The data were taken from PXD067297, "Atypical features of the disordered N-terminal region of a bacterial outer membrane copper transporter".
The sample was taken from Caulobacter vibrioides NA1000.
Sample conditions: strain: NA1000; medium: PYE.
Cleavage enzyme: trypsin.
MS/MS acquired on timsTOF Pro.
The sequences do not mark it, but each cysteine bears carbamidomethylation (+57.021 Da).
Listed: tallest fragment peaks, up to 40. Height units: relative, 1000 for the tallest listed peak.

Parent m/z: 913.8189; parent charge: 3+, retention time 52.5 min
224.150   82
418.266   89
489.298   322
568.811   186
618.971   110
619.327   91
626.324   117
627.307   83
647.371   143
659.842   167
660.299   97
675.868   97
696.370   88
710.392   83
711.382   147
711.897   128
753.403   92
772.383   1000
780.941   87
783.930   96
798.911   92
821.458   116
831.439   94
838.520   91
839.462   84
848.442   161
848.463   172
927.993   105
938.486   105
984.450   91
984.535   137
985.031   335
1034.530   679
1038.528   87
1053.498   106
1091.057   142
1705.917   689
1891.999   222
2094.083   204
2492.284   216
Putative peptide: KDSINDVPGPITLAGNIWNSSAAGITK
Confidence in the match: 0.90
Modifications: none; Theoretical neutral mass: 2738.4239 Da; From protein: TonB-dependent outer membrane receptor (CCNA_01155, A0A0H3C8S1); Position in protein: 559-585; Taxon: Caulobacter vibrioides; Neutral mass: 2738.435 Da
Annotated peaks:
ion	m/z
b7	772.383
b17	1705.917
y10	1034.530
y5	489.298
b18	1891.999
b25	2492.284
b11++	568.811
y13++	659.842
y9	848.442
b14++	711.382
y7	647.371
y20++	984.535
b13++	675.868
b12++	619.327
y4	418.266
b20-NH3++	1038.528